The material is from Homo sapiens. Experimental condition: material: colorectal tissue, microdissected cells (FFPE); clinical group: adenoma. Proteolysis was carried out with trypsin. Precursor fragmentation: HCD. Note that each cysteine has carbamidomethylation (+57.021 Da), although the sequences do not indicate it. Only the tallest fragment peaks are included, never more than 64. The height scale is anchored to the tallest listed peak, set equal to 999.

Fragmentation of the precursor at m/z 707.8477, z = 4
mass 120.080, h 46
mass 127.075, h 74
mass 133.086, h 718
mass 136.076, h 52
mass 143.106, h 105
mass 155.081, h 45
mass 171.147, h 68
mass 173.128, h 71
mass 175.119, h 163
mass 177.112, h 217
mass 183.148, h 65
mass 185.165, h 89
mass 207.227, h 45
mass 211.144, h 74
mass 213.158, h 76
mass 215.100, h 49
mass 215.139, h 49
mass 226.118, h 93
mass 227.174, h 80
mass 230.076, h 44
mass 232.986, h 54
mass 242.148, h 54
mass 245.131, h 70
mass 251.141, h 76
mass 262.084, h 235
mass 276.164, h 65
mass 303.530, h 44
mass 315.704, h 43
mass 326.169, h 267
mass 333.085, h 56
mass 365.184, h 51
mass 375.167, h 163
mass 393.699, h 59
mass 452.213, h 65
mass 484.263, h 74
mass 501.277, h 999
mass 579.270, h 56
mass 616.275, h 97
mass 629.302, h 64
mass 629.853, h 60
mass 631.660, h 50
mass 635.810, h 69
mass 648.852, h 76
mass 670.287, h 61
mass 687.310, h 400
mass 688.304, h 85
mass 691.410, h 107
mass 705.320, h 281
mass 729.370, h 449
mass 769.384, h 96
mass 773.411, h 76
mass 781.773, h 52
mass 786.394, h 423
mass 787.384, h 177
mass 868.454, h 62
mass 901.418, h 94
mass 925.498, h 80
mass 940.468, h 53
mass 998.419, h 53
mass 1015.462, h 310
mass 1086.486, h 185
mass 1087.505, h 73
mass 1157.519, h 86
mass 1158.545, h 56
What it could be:
#1 NM(ox)ITGTAPLDGCILVVAANDGPMPQTR (99%)
Chemical formula: C118H198N34O40S3; Mass error: -1.8 ppm; Bonds covered: 13 of 26; Observed mass: 2827.362 Da; Order taken from the database: N1-M2, T4-A7, P8-G11, C12-V16, P22-M23, P24-Q25
Explained peaks: 155.08 (internal GP), 175.12 (y1), 183.15 (internal PL-CO), 185.17 (internal LV-CO), 211.14 (internal PL), 213.16 (internal LV), 215.14 (internal IT), 226.12 (internal PQ), 227.17 (internal IL), 230.08 (internal ND), 242.15 (internal VAA), 251.14 (y4++), 262.08 (b2), 276.16 (y2), 326.17 (internal PLD), 333.09 (internal DGC), 365.18 (y6++), 375.17 (b3), 393.70 (y7++), 501.28 (y4), 579.27 (y11++), 616.28 (b6-H2O), 687.31 (b7-H2O), 688.30 (b7-NH3), 705.32 (b7), 729.37 (y6), 786.39 (y7), 901.42 (y8), 998.42 (y9-NH3), 1015.46 (y9), 1086.49 (y10), 1087.51 (b11), 1157.52 (y11)